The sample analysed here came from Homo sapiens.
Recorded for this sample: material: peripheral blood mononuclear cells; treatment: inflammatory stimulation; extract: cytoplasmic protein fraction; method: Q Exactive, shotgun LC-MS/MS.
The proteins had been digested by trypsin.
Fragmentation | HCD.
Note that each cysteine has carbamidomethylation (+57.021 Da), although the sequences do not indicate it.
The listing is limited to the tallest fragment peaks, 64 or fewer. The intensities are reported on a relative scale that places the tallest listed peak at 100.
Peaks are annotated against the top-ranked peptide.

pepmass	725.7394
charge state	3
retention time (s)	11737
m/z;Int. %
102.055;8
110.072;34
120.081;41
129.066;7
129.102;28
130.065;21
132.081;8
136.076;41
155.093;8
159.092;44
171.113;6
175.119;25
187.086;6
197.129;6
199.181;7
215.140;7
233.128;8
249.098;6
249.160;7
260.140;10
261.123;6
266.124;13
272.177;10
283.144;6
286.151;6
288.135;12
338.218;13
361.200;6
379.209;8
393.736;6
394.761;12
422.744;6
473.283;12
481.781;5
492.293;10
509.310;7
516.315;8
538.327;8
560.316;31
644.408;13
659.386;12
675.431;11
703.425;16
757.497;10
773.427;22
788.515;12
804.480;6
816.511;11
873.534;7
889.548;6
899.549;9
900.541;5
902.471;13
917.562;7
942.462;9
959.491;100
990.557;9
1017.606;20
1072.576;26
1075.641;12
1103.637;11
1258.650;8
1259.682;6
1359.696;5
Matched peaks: 175.119 = y1; 473.283 = y4; 560.316 = y5; 659.386 = y6; 773.427 = y7; 902.471 = y8; 959.491 = y9; 1072.576 = y10; 1258.650 = y11; 1359.696 = y12; 703.425 = b6; 816.511 = b7; 917.562 = b8; 1103.637 = b9; 286.151 = y2-NH3; 942.462 = y9-NH3; 899.549 = b8-H2O; 675.431 = a6; 788.515 = a7; 1075.641 = a9; 171.113 = internal-IG; 197.129 = internal-IT-H2O; 215.140 = internal-IT; 260.140 = internal-TW-CO; 288.135 = internal-TW; 102.055 = imm(E); 120.081 = imm(F); 159.092 = imm(W)
Peptide candidates:
* RSKFALITWIGENVSGLQR | confident, 99%
Precursor mass error: +0.2 ppm
Explained intensity: 56%
Source protein: Coactosin-like protein (COTL1, Q14019)
Residues: 73-91
Taxon: Homo sapiens
Measured neutral mass: 2174.196 Da
Order not shown by the fragments: R1-L6, G16-Q18